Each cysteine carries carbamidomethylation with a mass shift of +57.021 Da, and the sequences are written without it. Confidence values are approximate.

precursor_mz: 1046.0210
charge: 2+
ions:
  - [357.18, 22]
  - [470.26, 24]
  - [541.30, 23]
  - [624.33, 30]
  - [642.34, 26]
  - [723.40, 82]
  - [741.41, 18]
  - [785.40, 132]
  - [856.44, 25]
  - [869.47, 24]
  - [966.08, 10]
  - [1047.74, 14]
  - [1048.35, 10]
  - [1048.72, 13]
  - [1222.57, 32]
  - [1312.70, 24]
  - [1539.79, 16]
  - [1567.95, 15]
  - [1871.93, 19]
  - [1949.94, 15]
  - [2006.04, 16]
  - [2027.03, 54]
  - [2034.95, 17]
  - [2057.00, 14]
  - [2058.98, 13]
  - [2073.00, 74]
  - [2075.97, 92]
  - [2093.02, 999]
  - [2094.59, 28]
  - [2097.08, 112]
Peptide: NIELATVQPGQNFHM[+15.9949]FTK
Est. probability: 55%
Competing matches: NIELATVQP[+15.9949]GQNFHMFTK [30%]
Neutral mass: 2090.027 Da
Identified fragments (first sequence):
357.18,b(3)
470.26,b(4)
541.30,b(5)
624.33,b(6)-H2O
642.34,b(6)
723.40,b(7)-H2O
741.41,b(7)
869.47,b(8)
1222.57,y(10)

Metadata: Taxonomy: Mus musculus. Recorded for this sample: treatment: proximity-dependent biotinylation of Lima1 interactors; extract: anti-biotin antibody enrichment of biotinylated peptides. Proteolysis was carried out with trypsin. The peptides were measured on timsTOF Pro. The software merged each recognised isotope cluster into one peak at charge 1.